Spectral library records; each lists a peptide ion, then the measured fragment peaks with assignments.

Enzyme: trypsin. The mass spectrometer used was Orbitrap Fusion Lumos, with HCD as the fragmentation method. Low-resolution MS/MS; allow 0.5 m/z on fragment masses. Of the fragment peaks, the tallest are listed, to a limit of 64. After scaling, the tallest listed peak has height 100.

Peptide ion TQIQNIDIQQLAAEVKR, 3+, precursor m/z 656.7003
peak 1270.80 I=15 "y11"
peak 1116.74 I=16
peak 1042.66 I=17 "y9"
peak 914.59 I=25 "y8"
peak 871.13 I=39
peak 870.24 I=100 "y15²⁺"
peak 814.52 I=22
peak 813.68 I=50 "y14²⁺"
peak 805.63 I=24
peak 804.81 I=24
peak 786.50 I=16 "y7"
peak 749.68 I=46 "y13²⁺"
peak 692.59 I=20 "y12²⁺"
peak 674.67 I=27
peak 673.42 I=43 "y6"
peak 648.61 I=42 "b11²⁺"
peak 647.60 I=22
peak 640.06 I=50
peak 639.10 I=79
peak 638.24 I=19
peak 637.08 I=18
peak 636.19 I=27 "y11²⁺"
peak 627.46 I=16
peak 621.04 I=25
peak 618.28 I=16
peak 617.32 I=17
peak 602.43 I=37 "y5"
peak 598.61 I=15
peak 590.85 I=15
peak 584.50 I=23
peak 583.39 I=19
peak 578.52 I=16 "y10²⁺"
peak 575.24 I=26
peak 567.33 I=15
peak 566.37 I=19
peak 561.12 I=25
peak 557.27 I=16
peak 551.32 I=16
peak 543.30 I=16
peak 542.62 I=22
peak 541.41 I=15
peak 536.14 I=23
peak 535.06 I=21
peak 533.69 I=15
peak 531.34 I=17 "y4"
peak 527.13 I=16
peak 526.05 I=15
peak 521.19 I=16
peak 513.47 I=15
peak 511.24 I=14
peak 509.20 I=24
peak 454.37 I=15
peak 366.16 I=14
peak 343.27 I=25 "b3"
peak 340.20 I=18
peak 274.13 I=21
peak 242.23 I=18
peak 231.12 I=16
peak 230.15 I=90 "b2"
peak 204.16 I=15
peak 195.12 I=22
peak 186.16 I=27
peak 175.13 I=16 "y1"
peak 169.17 I=19
ID confidence: 0.99